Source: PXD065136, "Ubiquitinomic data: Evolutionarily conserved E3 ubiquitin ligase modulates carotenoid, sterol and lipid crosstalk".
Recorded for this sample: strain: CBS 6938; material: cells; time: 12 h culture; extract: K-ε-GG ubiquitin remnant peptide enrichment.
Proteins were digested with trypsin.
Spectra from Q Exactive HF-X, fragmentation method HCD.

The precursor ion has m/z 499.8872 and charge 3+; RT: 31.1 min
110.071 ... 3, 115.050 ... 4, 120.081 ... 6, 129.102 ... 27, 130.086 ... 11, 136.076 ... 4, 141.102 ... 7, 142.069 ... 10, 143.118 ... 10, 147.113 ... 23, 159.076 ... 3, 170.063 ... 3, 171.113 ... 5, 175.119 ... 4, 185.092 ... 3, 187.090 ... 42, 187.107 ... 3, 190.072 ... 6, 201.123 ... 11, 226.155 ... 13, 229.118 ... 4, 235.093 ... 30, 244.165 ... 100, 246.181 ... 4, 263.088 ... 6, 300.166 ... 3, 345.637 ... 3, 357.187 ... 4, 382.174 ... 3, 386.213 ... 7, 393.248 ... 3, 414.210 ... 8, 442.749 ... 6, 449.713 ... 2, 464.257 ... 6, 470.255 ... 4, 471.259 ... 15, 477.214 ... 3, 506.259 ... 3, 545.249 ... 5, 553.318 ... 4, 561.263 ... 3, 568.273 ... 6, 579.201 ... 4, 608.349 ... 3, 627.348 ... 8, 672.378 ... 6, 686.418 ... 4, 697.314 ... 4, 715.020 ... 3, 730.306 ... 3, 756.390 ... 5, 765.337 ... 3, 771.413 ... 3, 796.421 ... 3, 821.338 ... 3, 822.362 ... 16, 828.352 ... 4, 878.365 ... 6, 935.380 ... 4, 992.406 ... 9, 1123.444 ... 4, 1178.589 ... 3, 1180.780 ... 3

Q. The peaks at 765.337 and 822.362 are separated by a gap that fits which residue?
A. gap=57.025; residue=glycine (G); residue mass=57.021

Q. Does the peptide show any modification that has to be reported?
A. Yes; a diglycine remnant of ubiquitin on K6.

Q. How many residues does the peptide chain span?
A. Its length is 14 residues.

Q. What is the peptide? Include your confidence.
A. MMGGGK[GG]GGSDFDPK (prob. 0.99)

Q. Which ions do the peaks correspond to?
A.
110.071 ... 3 [?], 115.050 ... 4 [?], 120.081 ... 6 [immonium F], 129.102 ... 27 [y1-H2O], 130.086 ... 11 [y1-NH3], 136.076 ... 4 [?], 141.102 ... 7 [?], 142.069 ... 10 [?], 143.118 ... 10 [?], 147.113 ... 23 [y1], 159.076 ... 3 [?], 170.063 ... 3 [?], 171.113 ... 5 [?], 175.119 ... 4 [?], 185.092 ... 3 [?], 187.090 ... 42 [?], 187.107 ... 3 [?], 190.072 ... 6 [?], 201.123 ... 11 [?], 226.155 ... 13 [y2-H2O], 229.118 ... 4 [?], 235.093 ... 30 [a2], 244.165 ... 100 [y2], 246.181 ... 4 [?], 263.088 ... 6 [b2], 300.166 ... 3 [?], 345.637 ... 3 [?], 357.187 ... 4 [internal GGK[GG]], 382.174 ... 3 [?], 386.213 ... 7 [?], 393.248 ... 3 [?], 414.210 ... 8 [internal GGGK[GG]], 442.749 ... 6 [?], 449.713 ... 2 [?], 464.257 ... 6 [?], 470.255 ... 4 [?], 471.259 ... 15 [?], 477.214 ... 3 [?], 506.259 ... 3 [y4], 545.249 ... 5 [?], 553.318 ... 4 [?], 561.263 ... 3 [y10++], 568.273 ... 6 [?], 579.201 ... 4 [?], 608.349 ... 3 [?], 627.348 ... 8 [?], 672.378 ... 6 [?], 686.418 ... 4 [?], 697.314 ... 4 [?], 715.020 ... 3 [?], 730.306 ... 3 [?], 756.390 ... 5 [?], 765.337 ... 3 [y7], 771.413 ... 3 [?], 796.421 ... 3 [?], 821.338 ... 3 [?], 822.362 ... 16 [y8], 828.352 ... 4 [?], 878.365 ... 6 [?], 935.380 ... 4 [?], 992.406 ... 9 [?], 1123.444 ... 4 [?], 1178.589 ... 3 [?], 1180.780 ... 3 [?]